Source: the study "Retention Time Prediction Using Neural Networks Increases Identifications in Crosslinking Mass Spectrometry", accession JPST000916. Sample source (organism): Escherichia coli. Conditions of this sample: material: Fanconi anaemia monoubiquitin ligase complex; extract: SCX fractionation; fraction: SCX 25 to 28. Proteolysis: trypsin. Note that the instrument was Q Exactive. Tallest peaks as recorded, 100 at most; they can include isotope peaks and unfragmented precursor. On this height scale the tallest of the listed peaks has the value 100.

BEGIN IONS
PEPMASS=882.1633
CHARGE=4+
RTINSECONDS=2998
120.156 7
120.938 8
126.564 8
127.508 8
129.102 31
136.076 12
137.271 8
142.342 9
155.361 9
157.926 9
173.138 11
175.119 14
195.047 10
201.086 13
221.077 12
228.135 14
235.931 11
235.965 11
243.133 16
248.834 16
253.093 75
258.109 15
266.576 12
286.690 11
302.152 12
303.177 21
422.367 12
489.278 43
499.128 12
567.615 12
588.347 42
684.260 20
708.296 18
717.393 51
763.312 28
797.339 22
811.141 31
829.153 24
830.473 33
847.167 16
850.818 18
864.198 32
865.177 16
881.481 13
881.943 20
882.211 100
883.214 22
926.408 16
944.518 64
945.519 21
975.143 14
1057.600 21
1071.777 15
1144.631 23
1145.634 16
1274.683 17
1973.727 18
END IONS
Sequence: DHTSDQLHEEFDAKDNQELESLNIEVSVAGR
Est. probability: 90%
Modified residues: none
Elemental formula: C147H229N43O58
Intensity explained: 45%
Protein match: Lysine--tRNA ligase, heat inducible (lysU, P0A8N6)
Species: Escherichia coli
Neutral mass: 3524.624 Da
Fragment matches: {"175.119": "y(1)", "303.177": "y(3)", "489.278": "y(5)", "588.347": "y(6)", "717.393": "y(7)", "830.473": "y(8)", "944.518": "y(9)", "1057.600": "y(10)", "1144.631": "y(11)", "253.093": "b(2)", "684.260": "b(6)", "797.339": "b(7)", "763.312": "b(13)²⁺", "228.135": "internal-LN", "243.133": "internal-EL", "258.109": "internal-QE", "945.519": "y(9)+i", "1145.634": "y(11)+i"}